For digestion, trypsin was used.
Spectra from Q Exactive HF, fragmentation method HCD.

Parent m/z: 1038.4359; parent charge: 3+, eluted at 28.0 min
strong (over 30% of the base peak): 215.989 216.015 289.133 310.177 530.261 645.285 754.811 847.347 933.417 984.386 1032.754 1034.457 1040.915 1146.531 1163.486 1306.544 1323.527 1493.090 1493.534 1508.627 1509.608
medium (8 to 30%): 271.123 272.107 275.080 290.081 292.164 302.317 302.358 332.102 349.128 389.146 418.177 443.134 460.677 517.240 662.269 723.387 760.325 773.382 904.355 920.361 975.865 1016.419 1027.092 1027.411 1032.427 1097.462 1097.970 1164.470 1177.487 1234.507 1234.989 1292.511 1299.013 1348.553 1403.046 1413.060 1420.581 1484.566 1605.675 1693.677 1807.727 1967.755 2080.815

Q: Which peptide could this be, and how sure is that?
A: KC(cam)EVENC(cam)LLC(cam)NGQGQC(cam)ETC(cam)KDGYYK (confidence 99%)

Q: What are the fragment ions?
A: b2-H2O at 271.12, b2-NH3 at 272.11, int. NC(cam) at 275.08, b2 at 289.13, int. C(cam)E at 290.08, y2-H2O at 292.16, y2 at 310.18, int. C(cam)NG at 332.10, int. C(cam)EV at 389.15, b3 at 418.18, b7++ at 460.68, b4 at 517.24, y4 at 530.26, y5 at 645.29, y10++ at 662.27, y12++ at 754.81, b6 at 760.33, y6 at 773.38, y14++ at 847.35, y15++ at 904.36, b7 at 920.36, y7 at 933.42, y16-NH3++ at 975.87, y16++ at 984.39, b8-NH3 at 1016.42, precursor-H2O+++ at 1032.43, precursor-NH3+++ at 1032.75, y8 at 1034.46, y17++ at 1040.92, y18++ at 1097.46, y18++ iso1 at 1097.97, b9 at 1146.53, y9 at 1163.49, y19++ at 1177.49, y20++ at 1234.51, b20++ at 1234.99, b21++ at 1292.51, y21++ at 1299.01, b10 at 1306.54, y10 at 1323.53, y22++ at 1348.55, y23++ at 1413.06, b11 at 1420.58, y24-NH3++ at 1484.57, y24++ at 1493.09, y12 at 1508.63, b13 at 1605.68, y14 at 1693.68, y15 at 1807.73, y16 at 1967.76, y17 at 2080.82

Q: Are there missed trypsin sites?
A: The number of missed sites is 2: after K1 and K20.

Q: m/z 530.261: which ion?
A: The signal at m/z 530.261 corresponds to y4, namely the last 4 residues (GYYK), charge 1+.